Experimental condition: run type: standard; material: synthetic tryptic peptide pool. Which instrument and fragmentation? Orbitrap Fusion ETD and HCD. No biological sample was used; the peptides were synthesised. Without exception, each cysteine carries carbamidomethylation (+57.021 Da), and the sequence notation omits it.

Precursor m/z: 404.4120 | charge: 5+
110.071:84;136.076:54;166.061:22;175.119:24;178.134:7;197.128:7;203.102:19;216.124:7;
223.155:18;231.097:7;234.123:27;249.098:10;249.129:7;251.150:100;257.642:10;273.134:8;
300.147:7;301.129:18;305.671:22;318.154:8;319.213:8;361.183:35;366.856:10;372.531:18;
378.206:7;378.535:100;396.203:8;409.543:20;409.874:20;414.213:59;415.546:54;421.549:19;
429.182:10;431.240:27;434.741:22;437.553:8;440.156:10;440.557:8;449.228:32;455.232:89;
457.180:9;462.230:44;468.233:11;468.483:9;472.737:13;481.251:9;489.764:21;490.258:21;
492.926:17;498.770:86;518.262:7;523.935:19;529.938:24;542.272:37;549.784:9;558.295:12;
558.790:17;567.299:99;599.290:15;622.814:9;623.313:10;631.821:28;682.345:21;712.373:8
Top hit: LHYQLTEHQRIHTGER
Probability correct: 99%
Modifications: none
Elemental formula: C87H136N30O26
Mass error: -0.3 ppm
Backbone bonds with an ion: 13 of 15
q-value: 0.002
Precursor neutral mass: 2017.024 Da
Residues whose order the peaks leave open: L1-H2, G14-E15
Peak labels:
- H immonium, 110.071
- Y immonium, 136.076
- y1, 175.119
- TE-CO internal, 203.102
- a2, 223.155
- TE internal, 231.097
- b2, 251.150
- HY-CO internal, 273.134
- y5++, 300.147
- HY internal, 301.129
- y3, 361.183
- y9+++, 378.535
- b3-H2O, 396.203
- b3, 414.213
- y10+++, 421.549
- HYQ internal, 429.182
- y7++, 434.741
- y11+++, 455.232
- y4, 462.230
- y8-H2O++, 489.764
- y8-NH3++, 490.258
- y12+++, 492.926
- y8++, 498.770
- b4, 542.272
- y9-H2O++, 558.295
- y9-NH3++, 558.790
- y9++, 567.299
- y5, 599.290
- y10-H2O++, 622.814
- y10-NH3++, 623.313
- y10++, 631.821
- y11++, 682.345
- y6, 712.373